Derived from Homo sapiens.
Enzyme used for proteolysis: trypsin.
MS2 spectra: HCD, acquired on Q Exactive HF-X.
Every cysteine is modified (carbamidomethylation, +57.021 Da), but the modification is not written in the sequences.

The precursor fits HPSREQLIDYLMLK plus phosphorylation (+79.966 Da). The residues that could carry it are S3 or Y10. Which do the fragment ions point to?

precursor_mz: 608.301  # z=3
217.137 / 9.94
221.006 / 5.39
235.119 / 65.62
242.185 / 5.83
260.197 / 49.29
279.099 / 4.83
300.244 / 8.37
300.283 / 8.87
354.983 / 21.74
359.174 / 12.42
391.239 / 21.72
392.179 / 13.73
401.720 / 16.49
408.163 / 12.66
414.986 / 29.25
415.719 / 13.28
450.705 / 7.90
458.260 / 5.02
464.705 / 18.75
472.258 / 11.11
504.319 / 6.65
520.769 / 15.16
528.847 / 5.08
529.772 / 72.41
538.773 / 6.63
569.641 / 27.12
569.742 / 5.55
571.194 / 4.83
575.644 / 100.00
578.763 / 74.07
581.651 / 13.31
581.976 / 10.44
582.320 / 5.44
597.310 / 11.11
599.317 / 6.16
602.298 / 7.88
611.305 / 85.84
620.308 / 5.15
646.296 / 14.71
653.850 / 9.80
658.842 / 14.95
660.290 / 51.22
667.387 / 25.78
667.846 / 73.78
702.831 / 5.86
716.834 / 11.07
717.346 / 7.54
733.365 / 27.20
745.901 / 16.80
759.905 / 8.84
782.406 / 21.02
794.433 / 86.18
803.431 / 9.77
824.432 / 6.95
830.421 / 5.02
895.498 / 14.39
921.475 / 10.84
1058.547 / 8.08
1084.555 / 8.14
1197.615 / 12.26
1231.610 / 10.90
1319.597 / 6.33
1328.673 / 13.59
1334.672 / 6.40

The site is S3: HPS[Phospho]REQLIDYLMLK. Fits S3, not Y10: b9^2+ at 578.763, y5 at 667.387 and y6 at 782.406.

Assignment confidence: 99%
Fragment assignments: precursor-98^3+ (575.644); y13-98^2+ (794.433); b10-98^2+ (611.305); b9^2+ (578.763); b11-98^2+ (667.846); b9-98^2+ (529.772); b2 (235.119); b10^2+ (660.290); y2 (260.197); b12-98^2+ (733.365); y5 (667.387); y3 (391.239); y6 (782.406); b7^2+ (464.705); y12-98^2+ (745.901); y7 (895.498); internal IDY (392.179); b7-98^2+ (415.719); b6^2+ (408.163); b6-98^2+ (359.174); b8-98^2+ (472.258); b11^2+ (716.834); b9-98 (1058.547); precursor-18^3+ (602.298); b6-98 (717.346); y4 (504.319); b11-98 (1334.672); b10 (1319.597); y2-18 (242.185); b7-98 (830.421); internal DY (279.099)